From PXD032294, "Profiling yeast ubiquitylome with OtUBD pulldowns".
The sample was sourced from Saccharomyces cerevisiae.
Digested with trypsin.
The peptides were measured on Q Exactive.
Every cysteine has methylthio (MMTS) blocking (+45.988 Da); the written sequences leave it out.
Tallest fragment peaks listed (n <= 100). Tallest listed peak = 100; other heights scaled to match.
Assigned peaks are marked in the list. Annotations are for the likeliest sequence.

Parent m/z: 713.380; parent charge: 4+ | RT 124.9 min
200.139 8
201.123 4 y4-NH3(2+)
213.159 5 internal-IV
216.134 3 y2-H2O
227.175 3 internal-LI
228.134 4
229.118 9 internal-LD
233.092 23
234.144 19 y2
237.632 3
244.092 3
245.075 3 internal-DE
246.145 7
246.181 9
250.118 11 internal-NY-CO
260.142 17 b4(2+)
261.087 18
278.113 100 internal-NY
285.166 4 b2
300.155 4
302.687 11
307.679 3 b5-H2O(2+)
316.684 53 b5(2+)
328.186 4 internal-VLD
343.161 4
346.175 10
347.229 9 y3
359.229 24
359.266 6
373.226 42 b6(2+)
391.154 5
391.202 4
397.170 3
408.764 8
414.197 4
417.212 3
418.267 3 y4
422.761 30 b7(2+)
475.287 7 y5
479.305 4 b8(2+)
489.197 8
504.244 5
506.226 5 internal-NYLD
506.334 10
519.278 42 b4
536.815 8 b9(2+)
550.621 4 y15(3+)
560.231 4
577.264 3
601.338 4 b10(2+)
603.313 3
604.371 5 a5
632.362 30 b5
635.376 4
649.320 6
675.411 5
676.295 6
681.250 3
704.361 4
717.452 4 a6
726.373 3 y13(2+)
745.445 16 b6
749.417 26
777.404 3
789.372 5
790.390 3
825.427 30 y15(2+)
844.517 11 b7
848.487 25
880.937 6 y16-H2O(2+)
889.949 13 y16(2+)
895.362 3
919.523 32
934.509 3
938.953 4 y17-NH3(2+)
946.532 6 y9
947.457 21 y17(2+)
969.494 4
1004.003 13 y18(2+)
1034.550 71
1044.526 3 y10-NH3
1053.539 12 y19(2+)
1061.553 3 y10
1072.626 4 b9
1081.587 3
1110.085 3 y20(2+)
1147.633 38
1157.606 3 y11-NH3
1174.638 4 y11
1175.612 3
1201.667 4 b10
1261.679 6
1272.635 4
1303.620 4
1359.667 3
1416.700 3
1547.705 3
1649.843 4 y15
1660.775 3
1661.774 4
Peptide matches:
1. QRPHLIVLDEPTNYLDRDSLGALSK 99%
Theoretical neutral mass: 2849.5036 Da
Matched intensity: 56%
Cleavages seen: 16 of 24
Observed mass: 2849.491 Da
Order taken from the database: Q1-R2, P3-H4, P11-T12, N13-Y14, R17-L20, S24-K25